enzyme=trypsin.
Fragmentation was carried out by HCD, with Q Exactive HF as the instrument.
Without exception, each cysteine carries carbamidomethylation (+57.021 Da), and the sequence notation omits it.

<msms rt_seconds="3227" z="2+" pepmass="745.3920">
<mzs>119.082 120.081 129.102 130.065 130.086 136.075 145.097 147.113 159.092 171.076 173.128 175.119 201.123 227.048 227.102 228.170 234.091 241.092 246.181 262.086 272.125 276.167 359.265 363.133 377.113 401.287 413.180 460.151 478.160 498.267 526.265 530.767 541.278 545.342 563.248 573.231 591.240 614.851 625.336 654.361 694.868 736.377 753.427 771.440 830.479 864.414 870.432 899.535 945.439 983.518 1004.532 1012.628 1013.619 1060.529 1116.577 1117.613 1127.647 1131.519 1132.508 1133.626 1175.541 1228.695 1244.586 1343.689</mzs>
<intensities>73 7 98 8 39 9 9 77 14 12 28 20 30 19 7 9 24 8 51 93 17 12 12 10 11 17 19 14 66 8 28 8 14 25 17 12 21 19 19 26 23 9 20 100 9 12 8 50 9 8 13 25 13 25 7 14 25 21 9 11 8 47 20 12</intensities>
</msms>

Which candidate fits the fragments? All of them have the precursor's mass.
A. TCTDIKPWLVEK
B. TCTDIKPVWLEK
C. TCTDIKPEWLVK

C: TCTDIKPEWLVK. Series b and y, matched ions: 13 for A, 13 for B and 18 for C.

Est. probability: 99%
Assigned peaks:
mz,ion
147.113,y1
246.181,y2
359.265,y3
545.342,y4
771.440,y6
899.535,y7
1012.628,y8
1127.647,y9
1228.695,y10
614.851,y10²⁺
694.868,y11²⁺
262.086,b2
363.133,b3
478.160,b4
591.240,b5
945.439,b8
1131.519,b9
1244.586,b10
129.102,y1-H2O
130.086,y1-NH3
228.170,y2-H2O
753.427,y6-H2O
460.151,b4-H2O
573.231,b5-H2O
234.091,a2
563.248,a5
736.377,parent-H2O²⁺
227.102,PE internal
377.113,CTD internal
413.180,PEW internal
526.265,PEWL internal
541.278,KPEW internal
625.336,PEWLV internal
159.092,imm. W